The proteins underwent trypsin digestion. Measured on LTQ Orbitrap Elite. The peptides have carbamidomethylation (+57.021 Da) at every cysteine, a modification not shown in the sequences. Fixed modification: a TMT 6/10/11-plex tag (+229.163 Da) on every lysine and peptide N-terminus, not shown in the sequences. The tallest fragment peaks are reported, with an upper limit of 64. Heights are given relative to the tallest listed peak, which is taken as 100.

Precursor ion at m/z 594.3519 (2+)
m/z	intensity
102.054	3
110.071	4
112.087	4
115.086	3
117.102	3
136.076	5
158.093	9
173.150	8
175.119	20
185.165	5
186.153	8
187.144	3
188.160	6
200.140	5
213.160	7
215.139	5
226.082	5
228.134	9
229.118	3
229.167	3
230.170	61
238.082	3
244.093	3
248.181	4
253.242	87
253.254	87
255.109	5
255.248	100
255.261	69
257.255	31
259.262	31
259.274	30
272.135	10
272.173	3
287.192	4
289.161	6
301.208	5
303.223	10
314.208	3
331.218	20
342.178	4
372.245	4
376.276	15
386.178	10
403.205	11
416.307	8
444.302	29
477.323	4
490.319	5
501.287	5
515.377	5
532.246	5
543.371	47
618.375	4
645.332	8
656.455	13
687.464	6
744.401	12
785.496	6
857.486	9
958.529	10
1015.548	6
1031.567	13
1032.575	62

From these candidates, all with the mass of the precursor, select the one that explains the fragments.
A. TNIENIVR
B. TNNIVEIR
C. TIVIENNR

Pick C, TIVIENNR. Matched fragment ions of the b and y series: 3 for A, 3 for B and 12 for C.

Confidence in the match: secure
Identified fragments: 102.054 (immonium E) | 112.087 (immonium R-NH3) | 158.093 (y(1)-NH3) | 175.119 (y(1)) | 230.170 (cleaved tag) | 272.135 (y(2)-NH3) | 289.161 (y(2)) | 303.223 (a(1)) | 331.218 (b(1)) | 386.178 (y(3)-NH3) | 403.205 (y(3)) | 416.307 (a(2)) | 444.302 (b(2)) | 515.377 (a(3)) | 532.246 (y(4)) | 543.371 (b(3)) | 645.332 (y(5)) | 656.455 (b(4)) | 744.401 (y(6)) | 785.496 (b(5)) | 857.486 (y(7))